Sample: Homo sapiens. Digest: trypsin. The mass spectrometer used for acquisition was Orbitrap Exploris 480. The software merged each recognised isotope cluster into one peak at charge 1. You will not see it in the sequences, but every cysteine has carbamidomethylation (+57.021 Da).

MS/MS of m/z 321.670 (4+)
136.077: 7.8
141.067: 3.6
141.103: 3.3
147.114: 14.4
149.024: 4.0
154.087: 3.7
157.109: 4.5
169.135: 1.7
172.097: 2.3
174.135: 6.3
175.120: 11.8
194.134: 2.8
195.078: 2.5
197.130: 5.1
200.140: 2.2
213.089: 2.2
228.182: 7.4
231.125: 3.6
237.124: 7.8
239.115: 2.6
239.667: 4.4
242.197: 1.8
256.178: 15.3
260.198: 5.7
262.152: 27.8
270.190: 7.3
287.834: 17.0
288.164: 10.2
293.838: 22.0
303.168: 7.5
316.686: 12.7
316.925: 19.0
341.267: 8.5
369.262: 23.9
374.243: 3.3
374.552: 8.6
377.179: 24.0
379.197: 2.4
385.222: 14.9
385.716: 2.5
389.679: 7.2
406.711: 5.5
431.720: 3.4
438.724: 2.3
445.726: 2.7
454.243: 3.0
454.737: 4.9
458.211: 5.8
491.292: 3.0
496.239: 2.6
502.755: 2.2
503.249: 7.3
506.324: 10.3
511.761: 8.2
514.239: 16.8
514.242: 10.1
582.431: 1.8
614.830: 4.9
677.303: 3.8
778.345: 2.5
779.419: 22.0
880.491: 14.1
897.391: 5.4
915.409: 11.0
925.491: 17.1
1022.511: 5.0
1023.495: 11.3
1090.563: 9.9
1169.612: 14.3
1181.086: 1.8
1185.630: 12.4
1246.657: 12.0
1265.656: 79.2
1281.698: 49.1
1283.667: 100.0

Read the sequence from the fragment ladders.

The precursor, m/z 321.670 with charge state 4+, has neutral mass 1282.651 Da.

The y series is read from the C-terminus and starts from water plus a proton (19.018):
y1 175.120: +156.102 = R
y2 262.152: +87.032 = S
y3 377.179: +115.027 = D
y4 514.239: +137.060 = H
y5 677.303: +163.064 = Y
y6 778.345: +101.042 = T
y7 915.409: +137.064 = H
The gap from the last y ion to the whole peptide (MH+) is 368.25, which corresponds to a gap, not read here

Start at 1.007 (a proton) and follow the b series from the N-terminus:
b2 256.178: +255.171 = perhaps R + V (order unknown)
b3 369.262: +113.084 = L/I
b4 506.324: +137.062 = H
b ion 1022.511: +516.187 = a gap, not read here
End of the b ladder to MH+ - H2O: 243.14 = perhaps D + K, or R + S (order unknown)

So far the sequence reads [gap 255.171]LHTYHDSR, with masses in place of the unread parts. Read L as L or I.

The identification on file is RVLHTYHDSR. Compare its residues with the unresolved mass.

- RV: calculated 255.170, observed 255.171
Peptide mass: 1282.653 Da (calculated).

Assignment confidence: 0.99
Matched peaks:
mz,ion
175.120,y1+
262.152,y2+
377.179,y3+
514.239,y4+
677.303,y5+
778.345,y6+
389.679,y6++
915.409,y7+
458.211,y7++
256.178,b2+
369.262,b3+
506.324,b4+
385.716,b6++
454.243,b7++
303.168,b7+++
1022.511,b8+
511.761,b8++
157.109,y1-H2O+
897.391,y7-H2O+
502.755,b8-H2O++
503.249,b8-NH3++
228.182,a2+
341.267,a3+
1283.667,p+
136.077,immonium Y